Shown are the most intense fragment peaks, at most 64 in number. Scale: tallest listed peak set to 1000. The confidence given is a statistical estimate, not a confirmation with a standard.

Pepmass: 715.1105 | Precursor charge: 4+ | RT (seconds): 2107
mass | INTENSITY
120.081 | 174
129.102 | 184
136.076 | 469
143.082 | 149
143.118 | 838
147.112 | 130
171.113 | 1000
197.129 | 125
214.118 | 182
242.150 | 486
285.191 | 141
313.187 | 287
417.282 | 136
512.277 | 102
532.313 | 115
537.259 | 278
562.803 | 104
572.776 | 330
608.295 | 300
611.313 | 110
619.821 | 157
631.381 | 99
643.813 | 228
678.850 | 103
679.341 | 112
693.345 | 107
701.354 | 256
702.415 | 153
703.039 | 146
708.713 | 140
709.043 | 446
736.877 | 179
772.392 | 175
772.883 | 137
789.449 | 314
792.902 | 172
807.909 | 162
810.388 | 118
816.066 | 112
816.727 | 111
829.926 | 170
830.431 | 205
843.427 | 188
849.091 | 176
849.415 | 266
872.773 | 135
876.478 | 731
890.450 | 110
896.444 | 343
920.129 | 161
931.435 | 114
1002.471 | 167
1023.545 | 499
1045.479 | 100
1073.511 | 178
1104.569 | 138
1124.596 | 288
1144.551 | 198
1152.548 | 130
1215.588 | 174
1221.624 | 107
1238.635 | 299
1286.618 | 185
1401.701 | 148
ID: VAAAVETSDKEAAAAAYNTFSSAVDKAAK
Confidence: confident, 99%
Formula: C123H197N33O45; Theoretical neutral mass: 2856.4141 Da; Bond coverage: 20 of 28; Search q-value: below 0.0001; Protein: Small ribosomal subunit protein bS20 (rpsT, B2UM23); Observed mass: 2856.413 Da; Order not shown by the fragments: E6-A12, K26-A28
Fragment matches: {"120.081": "immonium F", "129.102": "y1-18", "136.076": "immonium Y", "143.082": "internal AA", "143.118": "a2", "147.112": "y1", "171.113": "b2", "214.118": "internal AAA", "242.150": "b3", "285.191": "a4", "313.187": "b4", "417.282": "y4", "512.277": "y10^2", "532.313": "y5", "562.803": "y11^2", "611.313": "y12-17^2", "619.821": "y12^2", "631.381": "y6", "693.345": "b15^2", "701.354": "y13^2", "702.415": "y7", "736.877": "y14^2", "772.392": "y15^2", "789.449": "y8", "807.909": "y16^2", "816.066": "y24^3", "843.427": "y17^2", "849.091": "y25^3", "872.773": "y26^3", "876.478": "y9", "896.444": "y27^3", "920.129": "y28^3", "1023.545": "y10", "1124.596": "y11", "1221.624": "y12-17", "1238.635": "y12", "1401.701": "y13"}

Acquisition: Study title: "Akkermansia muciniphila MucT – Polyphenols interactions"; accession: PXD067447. Origin (species): Akkermansia muciniphila ATCC BAA-835. Sample details: strain: MucT (ATCC BAA-835); material: cells; medium: basal medium; treatment: vehicle control; time: 12 h. Digestion was done with trypsin. The instrument in this experiment was Orbitrap Exploris 480; ions were fragmented by HCD.